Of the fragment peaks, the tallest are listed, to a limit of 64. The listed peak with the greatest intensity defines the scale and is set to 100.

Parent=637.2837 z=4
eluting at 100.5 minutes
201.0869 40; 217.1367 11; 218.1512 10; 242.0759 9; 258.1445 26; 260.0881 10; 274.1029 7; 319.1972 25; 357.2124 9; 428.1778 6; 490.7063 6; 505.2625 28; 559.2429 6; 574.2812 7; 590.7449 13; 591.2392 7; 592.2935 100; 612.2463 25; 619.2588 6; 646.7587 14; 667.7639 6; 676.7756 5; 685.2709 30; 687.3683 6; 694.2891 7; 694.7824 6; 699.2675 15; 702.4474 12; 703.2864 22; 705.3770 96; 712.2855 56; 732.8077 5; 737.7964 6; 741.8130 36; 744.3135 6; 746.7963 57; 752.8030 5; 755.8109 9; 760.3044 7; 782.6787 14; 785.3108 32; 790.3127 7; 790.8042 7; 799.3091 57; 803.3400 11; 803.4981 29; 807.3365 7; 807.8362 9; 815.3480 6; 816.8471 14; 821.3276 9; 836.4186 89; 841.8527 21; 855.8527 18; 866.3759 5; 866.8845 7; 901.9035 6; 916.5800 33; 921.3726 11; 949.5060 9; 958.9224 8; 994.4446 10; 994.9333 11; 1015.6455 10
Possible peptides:
1. AEGSDVANAVLDGADC[+71.0371]IMLSGETAK with a potassium ion in place of a proton (+37.956 Da); the site is not settled (very likely)
From protein: Pyruvate kinase PKM (PKM, P14618)
Protein positions: 343-367
Protein's organism: Homo sapiens
Measured neutral mass: 2545.106 Da
Matched peaks: 201.0869 [b2+] | 218.1512 [y2+] | 242.0759 [internal-GSD-H2O] | 258.1445 [internal-LSG] | 260.0881 [internal-GSD] | 274.1029 [internal-EGS] | 319.1972 [y3+] | 505.2625 [y5+] | 559.2429 [b6+] | 574.2812 [y6-H2O+] | 592.2935 [y6+] | 687.3683 [y7-H2O+] | 705.3770 [y7+] | 744.3135 [b8+] | 760.3044 [y14++] | 807.8362 [y15-H2O++] | 815.3480 [b9+] | 816.8471 [y15++] | 836.4186 [y8+] | 866.3759 [y16++] | 866.8845 [y16++ M+1] | 901.9035 [y17++] | 949.5060 [y9+] | 958.9224 [y18++] | 994.4446 [y19++]

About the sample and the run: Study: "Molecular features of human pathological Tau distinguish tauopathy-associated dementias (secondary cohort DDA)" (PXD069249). The origin of the sample is Homo sapiens. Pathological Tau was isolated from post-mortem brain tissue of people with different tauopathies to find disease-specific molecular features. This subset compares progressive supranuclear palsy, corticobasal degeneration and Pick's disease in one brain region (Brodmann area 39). Experimental condition: material: brain tissue, Brodmann area 39; extract: sarkosyl-insoluble fraction; clinical group: Pick's disease. Enzymatic digestion was performed using trypsin. Fragmentation was carried out by HCD, with Q Exactive HF as the instrument.